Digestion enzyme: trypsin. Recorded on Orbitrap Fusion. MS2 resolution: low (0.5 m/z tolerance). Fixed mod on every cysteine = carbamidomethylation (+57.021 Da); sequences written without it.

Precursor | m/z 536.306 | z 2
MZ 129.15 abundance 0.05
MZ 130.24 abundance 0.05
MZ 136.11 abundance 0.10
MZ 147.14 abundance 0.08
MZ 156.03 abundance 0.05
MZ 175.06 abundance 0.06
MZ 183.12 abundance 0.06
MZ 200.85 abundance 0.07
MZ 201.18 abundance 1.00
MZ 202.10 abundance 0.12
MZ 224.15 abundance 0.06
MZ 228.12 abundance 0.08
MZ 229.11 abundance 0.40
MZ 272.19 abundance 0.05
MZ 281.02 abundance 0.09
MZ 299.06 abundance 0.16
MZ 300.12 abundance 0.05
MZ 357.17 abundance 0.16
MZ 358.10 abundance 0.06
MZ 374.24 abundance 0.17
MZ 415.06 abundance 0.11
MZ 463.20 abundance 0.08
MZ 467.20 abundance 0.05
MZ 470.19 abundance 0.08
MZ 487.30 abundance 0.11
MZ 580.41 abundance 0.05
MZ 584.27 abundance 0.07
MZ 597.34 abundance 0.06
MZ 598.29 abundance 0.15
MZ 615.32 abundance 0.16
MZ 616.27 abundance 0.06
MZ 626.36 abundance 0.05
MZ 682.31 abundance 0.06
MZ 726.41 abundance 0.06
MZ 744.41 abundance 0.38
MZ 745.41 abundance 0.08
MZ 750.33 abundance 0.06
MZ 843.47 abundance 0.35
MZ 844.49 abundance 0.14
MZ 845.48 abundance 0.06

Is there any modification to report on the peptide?
No reportable modification.

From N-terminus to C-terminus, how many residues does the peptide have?
9 residues.

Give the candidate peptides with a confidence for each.
DIVEQINIK (99%)

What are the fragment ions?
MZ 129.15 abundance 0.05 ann y1-H2O
MZ 130.24 abundance 0.05 ann none
MZ 136.11 abundance 0.10 ann none
MZ 147.14 abundance 0.08 ann y1
MZ 156.03 abundance 0.05 ann none
MZ 175.06 abundance 0.06 ann none
MZ 183.12 abundance 0.06 ann none
MZ 200.85 abundance 0.07 ann none
MZ 201.18 abundance 1.00 ann a2
MZ 202.10 abundance 0.12 ann none
MZ 224.15 abundance 0.06 ann none
MZ 228.12 abundance 0.08 ann none
MZ 229.11 abundance 0.40 ann b2
MZ 272.19 abundance 0.05 ann none
MZ 281.02 abundance 0.09 ann none
MZ 299.06 abundance 0.16 ann none
MZ 300.12 abundance 0.05 ann none
MZ 357.17 abundance 0.16 ann y3-NH3
MZ 358.10 abundance 0.06 ann y3-NH3 13C
MZ 374.24 abundance 0.17 ann y3
MZ 415.06 abundance 0.11 ann none
MZ 463.20 abundance 0.08 ann none
MZ 467.20 abundance 0.05 ann none
MZ 470.19 abundance 0.08 ann none
MZ 487.30 abundance 0.11 ann y4
MZ 580.41 abundance 0.05 ann none
MZ 584.27 abundance 0.07 ann none
MZ 597.34 abundance 0.06 ann y5-H2O
MZ 598.29 abundance 0.15 ann y5-NH3
MZ 615.32 abundance 0.16 ann y5
MZ 616.27 abundance 0.06 ann y5 13C
MZ 626.36 abundance 0.05 ann none
MZ 682.31 abundance 0.06 ann none
MZ 726.41 abundance 0.06 ann y6-H2O
MZ 744.41 abundance 0.38 ann y6
MZ 745.41 abundance 0.08 ann y6 13C
MZ 750.33 abundance 0.06 ann none
MZ 843.47 abundance 0.35 ann y7
MZ 844.49 abundance 0.14 ann y7 13C
MZ 845.48 abundance 0.06 ann none